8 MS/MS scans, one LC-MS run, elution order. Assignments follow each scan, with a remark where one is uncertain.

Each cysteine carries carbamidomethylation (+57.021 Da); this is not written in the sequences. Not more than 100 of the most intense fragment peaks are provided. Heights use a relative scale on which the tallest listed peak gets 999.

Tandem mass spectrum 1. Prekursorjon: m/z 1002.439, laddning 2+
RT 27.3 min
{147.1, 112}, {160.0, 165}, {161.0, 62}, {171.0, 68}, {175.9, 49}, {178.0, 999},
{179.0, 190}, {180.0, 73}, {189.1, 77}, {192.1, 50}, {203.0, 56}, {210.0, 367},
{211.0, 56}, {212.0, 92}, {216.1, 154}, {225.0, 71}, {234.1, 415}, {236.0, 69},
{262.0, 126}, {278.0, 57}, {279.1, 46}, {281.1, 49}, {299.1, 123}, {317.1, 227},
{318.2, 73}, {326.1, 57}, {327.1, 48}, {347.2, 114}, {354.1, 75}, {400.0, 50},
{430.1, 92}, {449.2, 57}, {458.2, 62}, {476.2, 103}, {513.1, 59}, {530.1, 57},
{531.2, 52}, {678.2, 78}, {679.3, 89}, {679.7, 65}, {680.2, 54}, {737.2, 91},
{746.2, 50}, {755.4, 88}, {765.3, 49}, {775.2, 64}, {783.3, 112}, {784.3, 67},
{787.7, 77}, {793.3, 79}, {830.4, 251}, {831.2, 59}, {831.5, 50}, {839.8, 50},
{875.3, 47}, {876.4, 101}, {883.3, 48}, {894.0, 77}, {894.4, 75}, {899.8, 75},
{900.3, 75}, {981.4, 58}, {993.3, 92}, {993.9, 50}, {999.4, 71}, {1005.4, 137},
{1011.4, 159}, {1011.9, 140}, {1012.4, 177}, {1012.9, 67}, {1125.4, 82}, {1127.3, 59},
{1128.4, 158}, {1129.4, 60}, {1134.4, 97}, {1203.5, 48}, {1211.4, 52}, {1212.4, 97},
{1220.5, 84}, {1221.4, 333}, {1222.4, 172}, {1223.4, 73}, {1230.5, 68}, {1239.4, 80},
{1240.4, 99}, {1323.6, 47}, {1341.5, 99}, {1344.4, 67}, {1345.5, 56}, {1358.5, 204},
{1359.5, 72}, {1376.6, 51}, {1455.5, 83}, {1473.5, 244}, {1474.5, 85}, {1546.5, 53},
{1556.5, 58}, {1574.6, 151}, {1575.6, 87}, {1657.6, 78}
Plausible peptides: {"TSQLTDHSEETN[Ammonia-loss]SDELSK": "moderate, 75%"}
Neutral mass: 2002.863 Da
Fragment ions: y1 (147.1), b2-H2O (171.0), b2 (189.1), y2-H2O (216.1), y2 (234.1), b3-H2O (299.1), b3 (317.1), y3 (347.2), b4 (430.1), y4-H2O (458.2), y4 (476.2), b5 (531.2), y6 (678.2), y12++ (679.7), y13++ (737.2), a7 (755.4), b7-H2O (765.3), y7 (775.2), b7 (783.3), b7 M+1 (784.3), y14++ (787.7), y8 (876.4), b9-H2O (981.4), precursor-H2O++ (993.3), b9 (999.4), y9 (1005.4), b10 (1128.4), b10 M+1 (1129.4), y10 (1134.4), y11-H2O (1203.5), b11-H2O (1211.4), b11-NH3 (1212.4), y11 (1221.4), y11 M+1 (1222.4), y12-NH3 (1341.5), y12 (1358.5), y12 M+1 (1359.5), y13-H2O (1455.5), y13 (1473.5), y13 M+1 (1474.5), y14-H2O (1556.5), y14 (1574.6), y14 M+1 (1575.6), b15 (1657.6)

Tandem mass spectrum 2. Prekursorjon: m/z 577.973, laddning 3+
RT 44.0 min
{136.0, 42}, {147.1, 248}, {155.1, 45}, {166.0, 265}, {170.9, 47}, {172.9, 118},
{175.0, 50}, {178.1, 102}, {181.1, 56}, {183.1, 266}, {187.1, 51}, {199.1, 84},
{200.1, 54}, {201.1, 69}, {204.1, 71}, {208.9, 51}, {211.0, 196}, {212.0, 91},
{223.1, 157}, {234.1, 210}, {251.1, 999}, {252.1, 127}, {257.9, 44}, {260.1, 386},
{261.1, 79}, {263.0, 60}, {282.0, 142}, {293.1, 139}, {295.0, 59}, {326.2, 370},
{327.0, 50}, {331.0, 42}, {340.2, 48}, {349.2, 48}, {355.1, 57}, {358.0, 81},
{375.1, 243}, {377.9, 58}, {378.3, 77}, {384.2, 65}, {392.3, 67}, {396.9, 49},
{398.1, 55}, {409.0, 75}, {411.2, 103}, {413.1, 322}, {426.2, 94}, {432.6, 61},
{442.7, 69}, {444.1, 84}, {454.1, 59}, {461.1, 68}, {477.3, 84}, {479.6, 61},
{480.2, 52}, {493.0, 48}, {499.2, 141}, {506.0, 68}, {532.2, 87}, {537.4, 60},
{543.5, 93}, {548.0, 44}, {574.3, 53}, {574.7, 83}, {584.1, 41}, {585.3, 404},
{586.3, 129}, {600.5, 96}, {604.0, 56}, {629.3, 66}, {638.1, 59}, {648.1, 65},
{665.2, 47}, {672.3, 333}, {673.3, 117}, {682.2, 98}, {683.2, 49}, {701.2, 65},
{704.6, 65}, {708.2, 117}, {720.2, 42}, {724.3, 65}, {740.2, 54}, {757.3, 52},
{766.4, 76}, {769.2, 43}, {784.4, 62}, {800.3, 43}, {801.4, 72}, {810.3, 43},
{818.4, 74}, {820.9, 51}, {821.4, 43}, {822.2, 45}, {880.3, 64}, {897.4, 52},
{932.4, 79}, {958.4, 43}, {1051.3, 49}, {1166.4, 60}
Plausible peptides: {"LHPIAN[Deamidated]GNNQSPIDIK": "high, 85%", "LHPIANGN[Deamidated]NQSPIDIK": "very low, 10%"}
The doubt is over which residue is modified.
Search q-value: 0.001
Neutral mass: 1730.897 Da
Fragment ions, assuming the first: y1 (147.1), a2 (223.1), b2-NH3 (234.1), b2 (251.1), y2 (260.1), y5++ (293.1), y3 (375.1), b5 (532.2), y10++ (543.5), b11++ (574.7), y5 (585.3), y5 M+1 (586.3), b6-H2O (629.3), y6 (672.3), y6 M+1 (673.3), b8 (818.4), b9 (932.4)

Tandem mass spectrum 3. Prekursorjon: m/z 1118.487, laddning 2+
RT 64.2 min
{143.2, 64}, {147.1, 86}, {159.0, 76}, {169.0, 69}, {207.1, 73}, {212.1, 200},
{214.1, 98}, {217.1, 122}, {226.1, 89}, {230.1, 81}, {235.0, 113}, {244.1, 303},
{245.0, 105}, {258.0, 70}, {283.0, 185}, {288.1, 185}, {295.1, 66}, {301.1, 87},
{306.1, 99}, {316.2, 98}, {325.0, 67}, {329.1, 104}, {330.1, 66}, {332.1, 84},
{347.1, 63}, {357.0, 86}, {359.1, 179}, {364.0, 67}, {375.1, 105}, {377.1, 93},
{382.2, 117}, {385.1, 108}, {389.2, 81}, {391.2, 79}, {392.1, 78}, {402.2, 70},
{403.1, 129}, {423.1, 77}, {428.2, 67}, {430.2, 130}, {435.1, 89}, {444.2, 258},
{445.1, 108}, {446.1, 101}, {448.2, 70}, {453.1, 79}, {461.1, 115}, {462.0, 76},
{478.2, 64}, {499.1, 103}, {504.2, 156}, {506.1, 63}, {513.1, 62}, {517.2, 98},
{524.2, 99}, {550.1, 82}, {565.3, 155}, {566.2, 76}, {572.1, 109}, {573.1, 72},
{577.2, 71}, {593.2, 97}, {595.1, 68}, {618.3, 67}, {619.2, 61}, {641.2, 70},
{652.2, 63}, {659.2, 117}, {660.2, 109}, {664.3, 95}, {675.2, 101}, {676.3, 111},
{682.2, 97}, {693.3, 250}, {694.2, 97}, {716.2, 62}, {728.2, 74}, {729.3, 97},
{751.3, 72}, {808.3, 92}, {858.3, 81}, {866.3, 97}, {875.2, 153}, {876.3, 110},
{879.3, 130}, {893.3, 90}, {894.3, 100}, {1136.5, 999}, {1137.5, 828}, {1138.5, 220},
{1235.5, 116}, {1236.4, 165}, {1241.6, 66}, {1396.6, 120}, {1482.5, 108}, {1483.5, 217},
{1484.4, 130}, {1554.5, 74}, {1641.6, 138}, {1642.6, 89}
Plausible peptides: no peptide assigned
Neutral mass: 2234.959 Da

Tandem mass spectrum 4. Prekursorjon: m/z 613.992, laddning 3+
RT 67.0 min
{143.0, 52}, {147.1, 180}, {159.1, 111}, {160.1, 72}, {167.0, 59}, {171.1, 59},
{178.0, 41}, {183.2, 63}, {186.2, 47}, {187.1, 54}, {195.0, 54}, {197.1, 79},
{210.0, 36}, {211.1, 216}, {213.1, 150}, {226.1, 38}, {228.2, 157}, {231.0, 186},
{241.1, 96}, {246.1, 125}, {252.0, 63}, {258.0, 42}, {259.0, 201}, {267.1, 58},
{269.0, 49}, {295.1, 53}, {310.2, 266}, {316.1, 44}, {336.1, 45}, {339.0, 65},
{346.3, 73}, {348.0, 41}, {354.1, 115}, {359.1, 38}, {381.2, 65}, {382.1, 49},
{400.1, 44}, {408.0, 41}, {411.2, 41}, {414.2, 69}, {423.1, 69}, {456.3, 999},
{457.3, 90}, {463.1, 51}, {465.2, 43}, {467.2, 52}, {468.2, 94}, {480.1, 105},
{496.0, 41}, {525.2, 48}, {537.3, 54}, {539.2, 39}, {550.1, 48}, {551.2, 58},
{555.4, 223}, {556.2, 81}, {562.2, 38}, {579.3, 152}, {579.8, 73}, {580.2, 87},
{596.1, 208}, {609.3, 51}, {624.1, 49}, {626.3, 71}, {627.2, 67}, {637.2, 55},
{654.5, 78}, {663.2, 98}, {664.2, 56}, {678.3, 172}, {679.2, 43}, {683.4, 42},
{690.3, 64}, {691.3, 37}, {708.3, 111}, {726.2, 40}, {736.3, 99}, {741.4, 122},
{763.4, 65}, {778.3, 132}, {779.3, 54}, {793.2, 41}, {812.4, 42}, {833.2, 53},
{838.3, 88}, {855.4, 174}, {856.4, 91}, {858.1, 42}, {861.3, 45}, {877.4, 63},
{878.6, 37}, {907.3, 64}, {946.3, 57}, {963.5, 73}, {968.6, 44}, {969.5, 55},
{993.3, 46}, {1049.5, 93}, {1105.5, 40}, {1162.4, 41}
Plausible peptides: {"SEHPVIDVN[Deamidated]GIVVFGTR": "high, 95%"}
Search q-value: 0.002
Neutral mass: 1838.954 Da
Fragment ions: y4++ (241.1), y3-NH3 (316.1), b3-H2O (336.1), b3 (354.1), y4 (480.1), b10++ (525.2), b5 (550.1), y5-NH3 (562.2), y5 (579.3), b6 (663.2), b6 M+1 (664.2), y6 (678.3), y6 M+1 (679.2), b7 (778.3), b7 M+1 (779.3), y15++ (812.4), y9 (963.5), b10 (1049.5), b11 (1162.4)

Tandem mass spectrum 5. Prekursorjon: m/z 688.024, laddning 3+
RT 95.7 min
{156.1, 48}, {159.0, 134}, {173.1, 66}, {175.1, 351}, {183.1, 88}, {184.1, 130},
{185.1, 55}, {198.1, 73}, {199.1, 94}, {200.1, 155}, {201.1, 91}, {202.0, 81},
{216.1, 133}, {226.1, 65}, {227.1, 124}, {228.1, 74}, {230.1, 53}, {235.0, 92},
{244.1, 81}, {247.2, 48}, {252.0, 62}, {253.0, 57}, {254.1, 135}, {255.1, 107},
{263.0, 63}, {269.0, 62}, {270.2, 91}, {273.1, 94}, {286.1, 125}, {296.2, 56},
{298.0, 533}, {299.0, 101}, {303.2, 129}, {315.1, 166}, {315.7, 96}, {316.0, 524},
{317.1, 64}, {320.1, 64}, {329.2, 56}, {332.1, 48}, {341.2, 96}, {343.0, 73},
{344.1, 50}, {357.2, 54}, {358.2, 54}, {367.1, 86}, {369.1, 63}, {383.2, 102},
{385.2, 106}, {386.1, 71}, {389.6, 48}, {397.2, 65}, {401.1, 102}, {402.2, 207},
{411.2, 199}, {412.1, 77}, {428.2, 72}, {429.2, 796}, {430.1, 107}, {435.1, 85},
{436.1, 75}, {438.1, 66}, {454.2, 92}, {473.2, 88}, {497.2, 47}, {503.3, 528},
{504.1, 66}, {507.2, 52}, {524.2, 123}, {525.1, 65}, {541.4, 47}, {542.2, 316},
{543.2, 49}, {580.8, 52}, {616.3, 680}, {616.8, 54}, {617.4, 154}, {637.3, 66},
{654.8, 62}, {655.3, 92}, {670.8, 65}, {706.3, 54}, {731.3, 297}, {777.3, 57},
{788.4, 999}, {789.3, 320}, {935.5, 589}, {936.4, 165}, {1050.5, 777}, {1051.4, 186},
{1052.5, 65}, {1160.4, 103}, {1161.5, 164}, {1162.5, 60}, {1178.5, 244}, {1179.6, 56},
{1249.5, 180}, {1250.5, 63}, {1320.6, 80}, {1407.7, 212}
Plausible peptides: {"[Carbamyl]-GTNLLLSAAQDFGDITVQR": "high, 85%"}
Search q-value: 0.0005
Neutral mass: 2061.050 Da
Fragment ions: y1 (175.1), b2-H2O (184.1), y2-NH3 (286.1), b3-H2O (298.0), y2 (303.2), b3 (316.0), y3-NH3 (385.2), a4 (401.1), y3 (402.2), b4-H2O (411.2), b4 (429.2), b4 M+1 (430.1), y4 (503.3), b5-H2O (524.2), b5 (542.2), b5 M+1 (543.2), y10-H2O++ (580.8), y5 (616.3), b6 (655.3), y6 (731.3), y7 (788.4), y7 M+1 (789.3), y8 (935.5), y8 M+1 (936.4), y9 (1050.5), y9 M+1 (1051.4), y10-NH3 (1161.5), y10-NH3 M+1 (1162.5), y10 (1178.5), y10 M+1 (1179.6), y11 (1249.5), y11 M+1 (1250.5), y12 (1320.6), y13 (1407.7)

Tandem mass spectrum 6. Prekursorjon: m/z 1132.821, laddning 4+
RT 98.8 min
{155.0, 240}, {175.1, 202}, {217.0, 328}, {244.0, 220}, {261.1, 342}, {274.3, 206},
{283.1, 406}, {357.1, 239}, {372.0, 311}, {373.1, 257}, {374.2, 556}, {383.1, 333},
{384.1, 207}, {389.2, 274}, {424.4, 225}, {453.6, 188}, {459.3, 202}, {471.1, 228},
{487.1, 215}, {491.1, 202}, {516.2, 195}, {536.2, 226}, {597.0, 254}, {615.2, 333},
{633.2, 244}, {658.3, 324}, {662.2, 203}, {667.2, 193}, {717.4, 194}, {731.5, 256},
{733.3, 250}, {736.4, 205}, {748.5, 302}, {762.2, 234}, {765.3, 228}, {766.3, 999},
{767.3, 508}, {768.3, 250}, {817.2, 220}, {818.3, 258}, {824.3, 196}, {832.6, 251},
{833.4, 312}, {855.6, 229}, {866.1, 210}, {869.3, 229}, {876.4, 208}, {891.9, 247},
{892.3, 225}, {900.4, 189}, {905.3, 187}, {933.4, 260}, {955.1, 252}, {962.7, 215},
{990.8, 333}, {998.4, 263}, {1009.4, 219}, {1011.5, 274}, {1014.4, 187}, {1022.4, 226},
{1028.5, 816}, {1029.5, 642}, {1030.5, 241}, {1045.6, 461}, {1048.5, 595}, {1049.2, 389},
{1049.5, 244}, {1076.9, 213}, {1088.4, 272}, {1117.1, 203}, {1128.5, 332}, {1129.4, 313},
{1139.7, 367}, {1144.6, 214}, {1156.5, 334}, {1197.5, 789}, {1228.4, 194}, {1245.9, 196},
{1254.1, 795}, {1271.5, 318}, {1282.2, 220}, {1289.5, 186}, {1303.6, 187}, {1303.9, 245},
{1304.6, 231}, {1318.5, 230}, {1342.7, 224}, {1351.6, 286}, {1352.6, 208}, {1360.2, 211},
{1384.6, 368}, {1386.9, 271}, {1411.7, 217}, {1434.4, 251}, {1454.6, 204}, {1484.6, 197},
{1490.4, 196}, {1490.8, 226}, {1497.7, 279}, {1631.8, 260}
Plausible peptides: unassigned
Neutral mass: 4527.255 Da

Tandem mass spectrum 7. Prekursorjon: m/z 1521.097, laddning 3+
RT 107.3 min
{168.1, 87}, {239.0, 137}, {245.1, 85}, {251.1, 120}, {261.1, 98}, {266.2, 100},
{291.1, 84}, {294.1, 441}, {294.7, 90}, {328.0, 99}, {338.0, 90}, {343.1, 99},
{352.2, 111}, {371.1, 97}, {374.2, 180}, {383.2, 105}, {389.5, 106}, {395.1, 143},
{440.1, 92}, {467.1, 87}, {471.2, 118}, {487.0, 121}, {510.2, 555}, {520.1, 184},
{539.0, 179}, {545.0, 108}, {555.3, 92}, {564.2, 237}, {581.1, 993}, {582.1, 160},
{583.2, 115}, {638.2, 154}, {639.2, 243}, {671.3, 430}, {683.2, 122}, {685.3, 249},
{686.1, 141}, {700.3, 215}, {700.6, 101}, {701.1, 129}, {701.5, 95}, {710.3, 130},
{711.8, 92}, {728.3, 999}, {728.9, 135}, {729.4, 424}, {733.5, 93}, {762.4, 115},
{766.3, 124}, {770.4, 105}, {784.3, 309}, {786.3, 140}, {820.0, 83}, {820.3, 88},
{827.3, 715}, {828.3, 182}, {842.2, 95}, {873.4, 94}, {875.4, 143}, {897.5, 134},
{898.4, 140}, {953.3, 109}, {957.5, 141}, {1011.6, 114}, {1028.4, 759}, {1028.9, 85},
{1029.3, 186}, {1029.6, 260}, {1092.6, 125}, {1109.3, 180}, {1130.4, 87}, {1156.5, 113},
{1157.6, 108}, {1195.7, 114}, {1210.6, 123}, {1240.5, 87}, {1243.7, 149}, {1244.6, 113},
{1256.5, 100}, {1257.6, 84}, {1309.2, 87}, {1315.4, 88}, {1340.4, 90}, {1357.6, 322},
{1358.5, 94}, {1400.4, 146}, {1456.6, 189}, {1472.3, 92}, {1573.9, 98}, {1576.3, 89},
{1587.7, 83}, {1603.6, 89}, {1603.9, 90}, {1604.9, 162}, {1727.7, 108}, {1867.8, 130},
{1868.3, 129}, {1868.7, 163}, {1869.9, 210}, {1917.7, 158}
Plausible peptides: {"[Carbamyl]-LHTDAFVPGQPFELQFLVLENEYQVFVNSKPICQFAHR": "low, 40%"}
Neutral mass: 4560.269 Da
Fragment ions: b5++ (291.1), b2 (294.1), y3 (383.2), b3 (395.1), b4 (510.2), b10++ (555.3), b5 (581.1), b5 M+1 (582.1), a6 (700.3), b6-H2O (710.3), b6 (728.3), y12++ (728.9), b7 (827.3), b7 M+1 (828.3), y8 (1028.4), y9 (1156.5), y20++ (1240.5), y10 (1243.7), y10 M+1 (1244.6), y11 (1357.6), y11 M+1 (1358.5), y12 (1456.6), y13 (1603.6), y26++ (1604.9), y31++ (1867.8), y32++ (1917.7)

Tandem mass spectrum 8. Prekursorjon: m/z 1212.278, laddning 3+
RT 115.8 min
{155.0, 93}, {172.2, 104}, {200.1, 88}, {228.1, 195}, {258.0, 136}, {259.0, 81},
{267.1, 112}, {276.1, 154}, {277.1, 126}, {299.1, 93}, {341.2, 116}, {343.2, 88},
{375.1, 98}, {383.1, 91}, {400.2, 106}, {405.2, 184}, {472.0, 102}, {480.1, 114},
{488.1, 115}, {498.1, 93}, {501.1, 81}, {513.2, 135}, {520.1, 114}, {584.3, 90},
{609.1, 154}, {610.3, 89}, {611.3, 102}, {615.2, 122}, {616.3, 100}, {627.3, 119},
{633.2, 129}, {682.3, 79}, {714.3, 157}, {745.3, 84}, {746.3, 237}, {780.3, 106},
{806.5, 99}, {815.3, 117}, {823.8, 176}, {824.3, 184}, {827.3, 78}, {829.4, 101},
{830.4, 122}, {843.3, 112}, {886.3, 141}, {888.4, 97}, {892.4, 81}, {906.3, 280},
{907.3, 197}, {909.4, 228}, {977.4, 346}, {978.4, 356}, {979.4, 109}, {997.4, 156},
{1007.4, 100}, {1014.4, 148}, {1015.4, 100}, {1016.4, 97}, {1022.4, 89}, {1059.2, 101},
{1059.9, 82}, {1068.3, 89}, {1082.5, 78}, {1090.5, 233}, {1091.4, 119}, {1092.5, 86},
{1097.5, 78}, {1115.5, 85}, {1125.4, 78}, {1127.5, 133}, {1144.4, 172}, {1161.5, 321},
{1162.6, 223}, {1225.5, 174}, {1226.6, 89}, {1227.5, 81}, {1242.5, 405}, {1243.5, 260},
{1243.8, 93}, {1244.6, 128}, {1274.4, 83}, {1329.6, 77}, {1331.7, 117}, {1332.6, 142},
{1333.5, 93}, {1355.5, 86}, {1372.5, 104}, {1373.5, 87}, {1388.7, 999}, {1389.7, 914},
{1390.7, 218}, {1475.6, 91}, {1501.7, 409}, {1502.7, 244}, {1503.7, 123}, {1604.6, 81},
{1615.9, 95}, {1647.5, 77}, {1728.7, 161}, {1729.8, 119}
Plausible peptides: {"[Carbamyl]-KLDLNSDGQLDFQEFLNLIGGLAIACHESFVK": "high, 90%"}
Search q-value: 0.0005
Neutral mass: 3633.812 Da
Fragment ions: b1 (172.2), y2-H2O (228.1), b2-H2O (267.1), y3-H2O (375.1), b3-NH3 (383.1), b3 (400.2), y4 (480.1), b4 (513.2), b5 (627.3), b6 (714.3), y6 (746.3), b14++ (823.8), b7 (829.4), b8 (886.3), y7-H2O (888.4), y7 (906.3), y7 M+1 (907.3), y8 (977.4), b9-NH3 (997.4), b9 (1014.4), b9 M+1 (1015.4), y9 (1090.5), y9 M+1 (1091.4), b10 (1127.5), y10 (1161.5), y10 M+1 (1162.6), b11-NH3 (1225.5), b11-NH3 M+1 (1226.6), b11 (1242.5), b11 M+1 (1243.5), b24++ (1329.6), y12 (1331.7), y13 (1388.7), y14 (1501.7), y14 M+1 (1502.7)

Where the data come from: The digestion used trypsin. Fragmentation | HCD. Low-resolution MS/MS; allow 0.5 m/z on fragment masses.